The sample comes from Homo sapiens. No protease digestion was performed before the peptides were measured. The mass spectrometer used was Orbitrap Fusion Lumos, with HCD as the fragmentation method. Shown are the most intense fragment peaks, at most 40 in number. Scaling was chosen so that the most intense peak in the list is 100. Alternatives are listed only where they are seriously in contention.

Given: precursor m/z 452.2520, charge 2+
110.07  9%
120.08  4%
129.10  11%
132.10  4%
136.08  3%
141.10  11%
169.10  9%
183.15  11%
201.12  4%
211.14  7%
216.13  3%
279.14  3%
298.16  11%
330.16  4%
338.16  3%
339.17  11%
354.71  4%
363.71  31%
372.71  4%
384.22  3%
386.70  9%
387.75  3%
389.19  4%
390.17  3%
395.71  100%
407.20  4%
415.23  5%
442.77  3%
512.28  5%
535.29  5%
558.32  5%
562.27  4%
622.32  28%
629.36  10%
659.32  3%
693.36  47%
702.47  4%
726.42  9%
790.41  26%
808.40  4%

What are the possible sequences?
1. LPASKQM(+15.99)L 0.99

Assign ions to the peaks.
ion	m/z
y1+	132.10
y2+	279.14
y3+	407.20
y4+	535.29
y5+	622.32
y6+	693.36
y7+	790.41
y7++	395.71
b2+	211.14
b7++	386.70
y3-H2O+	389.19
y3-NH3+	390.17
y5-CH4SO+	558.32
y6-CH4SO+	629.36
y7-CH4SO+	726.42
y7-CH4SO++	363.71
a2+	183.15
internal PA-CO	141.10
internal PA	169.10
internal SK	216.13
internal PASK	384.22
internal ASKQ	415.23
internal PASKQ	512.28
internal PASKQM(+15.99)	659.32